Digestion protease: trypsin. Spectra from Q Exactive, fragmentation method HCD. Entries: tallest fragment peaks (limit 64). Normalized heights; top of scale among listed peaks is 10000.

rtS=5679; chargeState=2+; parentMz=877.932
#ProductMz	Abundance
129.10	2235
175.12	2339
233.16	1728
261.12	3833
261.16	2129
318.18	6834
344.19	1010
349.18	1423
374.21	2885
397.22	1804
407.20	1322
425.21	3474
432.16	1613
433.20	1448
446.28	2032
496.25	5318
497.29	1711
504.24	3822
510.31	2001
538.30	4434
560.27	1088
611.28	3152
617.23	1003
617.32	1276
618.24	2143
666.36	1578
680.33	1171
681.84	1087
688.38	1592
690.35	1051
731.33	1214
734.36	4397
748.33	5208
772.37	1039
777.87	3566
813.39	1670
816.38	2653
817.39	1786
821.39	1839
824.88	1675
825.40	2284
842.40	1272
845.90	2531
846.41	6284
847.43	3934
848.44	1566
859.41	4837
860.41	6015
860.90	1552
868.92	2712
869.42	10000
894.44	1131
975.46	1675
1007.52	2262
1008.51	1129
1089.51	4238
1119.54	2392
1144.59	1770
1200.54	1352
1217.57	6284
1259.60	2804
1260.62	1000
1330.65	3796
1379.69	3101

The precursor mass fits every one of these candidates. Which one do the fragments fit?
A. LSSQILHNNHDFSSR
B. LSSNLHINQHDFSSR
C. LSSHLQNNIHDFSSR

LSSHLQNNIHDFSSR (C). The b and y ions that match come to 11 for A, 11 for B and 19 for C.

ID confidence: 99%
Fragment ions: 175.12 y1, 349.18 y3, 496.25 y4, 611.28 y5, 748.33 y6, 975.46 y8, 1089.51 y9, 1217.57 y10, 1330.65 y11, 734.36 y12^2, 777.87 y13^2, 821.39 y14^2, 425.21 b4, 538.30 b5, 666.36 b6, 894.44 b8, 1007.52 b9, 1144.59 b10, 1259.60 b11, 1200.54 y10-17, 407.20 b4-18, 397.22 a4, 510.31 a5, 868.92 prec-18^2, 869.42 prec-17^2